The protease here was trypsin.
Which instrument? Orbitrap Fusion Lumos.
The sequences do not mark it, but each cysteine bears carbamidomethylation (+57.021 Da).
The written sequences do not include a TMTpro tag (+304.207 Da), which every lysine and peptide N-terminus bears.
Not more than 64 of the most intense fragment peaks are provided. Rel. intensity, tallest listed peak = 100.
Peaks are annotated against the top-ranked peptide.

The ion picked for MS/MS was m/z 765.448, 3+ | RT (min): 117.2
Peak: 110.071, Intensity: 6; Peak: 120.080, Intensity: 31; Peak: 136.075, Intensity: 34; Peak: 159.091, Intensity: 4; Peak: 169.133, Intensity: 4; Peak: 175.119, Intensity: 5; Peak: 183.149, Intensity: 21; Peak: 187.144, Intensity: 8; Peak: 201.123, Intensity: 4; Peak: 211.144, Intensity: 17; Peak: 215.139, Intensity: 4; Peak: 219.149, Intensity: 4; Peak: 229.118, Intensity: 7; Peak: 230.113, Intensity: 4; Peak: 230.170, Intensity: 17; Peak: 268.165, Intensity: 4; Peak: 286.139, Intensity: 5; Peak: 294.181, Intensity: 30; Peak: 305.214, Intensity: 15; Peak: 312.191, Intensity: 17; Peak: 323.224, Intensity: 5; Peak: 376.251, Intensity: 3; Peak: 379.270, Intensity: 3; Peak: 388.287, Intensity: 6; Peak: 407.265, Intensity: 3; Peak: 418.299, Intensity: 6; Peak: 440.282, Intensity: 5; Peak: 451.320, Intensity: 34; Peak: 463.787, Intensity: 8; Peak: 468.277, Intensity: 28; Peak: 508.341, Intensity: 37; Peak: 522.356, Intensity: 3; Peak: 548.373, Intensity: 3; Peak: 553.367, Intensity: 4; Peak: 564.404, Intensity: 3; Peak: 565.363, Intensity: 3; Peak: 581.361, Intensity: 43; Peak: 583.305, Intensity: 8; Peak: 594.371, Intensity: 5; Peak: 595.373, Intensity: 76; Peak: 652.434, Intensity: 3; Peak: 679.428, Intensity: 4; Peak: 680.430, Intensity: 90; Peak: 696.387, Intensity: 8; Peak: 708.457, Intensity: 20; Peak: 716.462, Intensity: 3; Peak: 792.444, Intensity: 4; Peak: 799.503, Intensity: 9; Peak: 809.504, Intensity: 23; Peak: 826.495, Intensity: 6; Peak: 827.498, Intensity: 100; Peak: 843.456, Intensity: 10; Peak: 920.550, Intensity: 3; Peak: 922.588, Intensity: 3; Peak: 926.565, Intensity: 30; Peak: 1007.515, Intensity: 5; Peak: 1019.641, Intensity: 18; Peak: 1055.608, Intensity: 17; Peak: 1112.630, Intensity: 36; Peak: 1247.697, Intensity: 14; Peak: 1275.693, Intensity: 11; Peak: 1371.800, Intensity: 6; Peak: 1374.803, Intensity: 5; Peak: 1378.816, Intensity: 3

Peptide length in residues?
It has 15 residues.

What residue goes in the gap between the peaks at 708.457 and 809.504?
For a gap of 101.047, the match is threonine (T), with residue mass 101.048.

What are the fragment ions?
451.32: y(1) +K; 508.34: y(2) +G; 595.37: y(3) +S; 708.46: y(4) +I; 809.50: y(5) +T; 922.59: y(6) +L; 1019.64: y(7) +P; 468.28: b(1) +Y; 581.36: b(2) +I; 680.43: b(3) +V; 827.50: b(4) +F; 926.57: b(5) +V; 1055.61: b(6) +E; 1112.63: b(7) +G; 1275.69: b(8) +Y; 440.28: a(1); 553.37: a(2); 652.43: a(3); 799.50: a(4); 1247.70: a(8); 183.15: int PL-28; 187.14: int LT-28; 201.12: int IS; 211.14: int PL; 215.14: int LT; 229.12: int VE; 286.14: int VEG; 294.18: int PLT-18; 312.19: int PLT; 120.08: immonium F; 136.08: immonium Y; 305.21: whole tag

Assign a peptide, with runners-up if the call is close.
YIVFVEGYPLTISGK
Match confidence: 99%

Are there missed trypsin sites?
The peptide contains none.

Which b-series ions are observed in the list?
b1, b2, b3, b4, b5, b6, b7 and b8.

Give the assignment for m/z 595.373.
The m/z 595.373 peak is y(3), meaning the last 3 residues (SGK), charge 1+.